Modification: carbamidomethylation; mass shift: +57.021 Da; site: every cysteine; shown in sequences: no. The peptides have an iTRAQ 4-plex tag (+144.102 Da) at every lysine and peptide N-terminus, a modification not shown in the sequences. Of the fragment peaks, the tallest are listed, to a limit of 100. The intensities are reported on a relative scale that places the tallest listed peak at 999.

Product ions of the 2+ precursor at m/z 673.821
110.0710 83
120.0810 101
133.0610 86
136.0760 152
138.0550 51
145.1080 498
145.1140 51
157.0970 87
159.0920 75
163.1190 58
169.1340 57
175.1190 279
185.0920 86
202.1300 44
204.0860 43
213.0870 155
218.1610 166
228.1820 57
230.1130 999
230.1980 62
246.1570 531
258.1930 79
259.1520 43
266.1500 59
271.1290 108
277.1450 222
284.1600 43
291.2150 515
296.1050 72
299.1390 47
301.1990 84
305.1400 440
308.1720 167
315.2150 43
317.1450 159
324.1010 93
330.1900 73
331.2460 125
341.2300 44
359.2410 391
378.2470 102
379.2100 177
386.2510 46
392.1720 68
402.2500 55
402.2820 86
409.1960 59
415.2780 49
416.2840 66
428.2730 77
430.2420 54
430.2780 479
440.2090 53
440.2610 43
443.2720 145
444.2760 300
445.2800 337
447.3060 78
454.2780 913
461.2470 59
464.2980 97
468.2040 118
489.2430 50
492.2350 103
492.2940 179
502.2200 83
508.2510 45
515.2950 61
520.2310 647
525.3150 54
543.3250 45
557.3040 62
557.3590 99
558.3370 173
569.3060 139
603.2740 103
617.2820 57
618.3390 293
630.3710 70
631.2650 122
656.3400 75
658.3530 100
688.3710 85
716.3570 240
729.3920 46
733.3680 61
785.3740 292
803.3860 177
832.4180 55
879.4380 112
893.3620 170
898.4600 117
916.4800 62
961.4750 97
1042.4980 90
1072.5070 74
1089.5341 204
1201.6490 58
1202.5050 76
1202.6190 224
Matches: {"CYYFDYK": "99%"}
Molecular formula: C59[13C]6H87N11[15N]2O16S
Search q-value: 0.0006
Species: Mus musculus
Annotated peaks: imm. F = 120.0810 | imm. Y = 136.0760 | whole tag = 145.1080 | a1 = 277.1450 | y1 = 291.2150 | b1 = 305.1400 | a2 = 440.2090 | y2 = 454.2780 | b2 = 468.2040 | y3 = 569.3060 | a3 = 603.2740 | b3 = 631.2650 | y5 = 879.4380 | b5 = 893.3620 | y6 = 1042.4980

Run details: Material from Mus musculus was analysed. Sample details: material: sperm; itraq mix: Cmtm4 knockout and wild type. Enzyme used for proteolysis: trypsin. For these measurements the instrument was Q Exactive.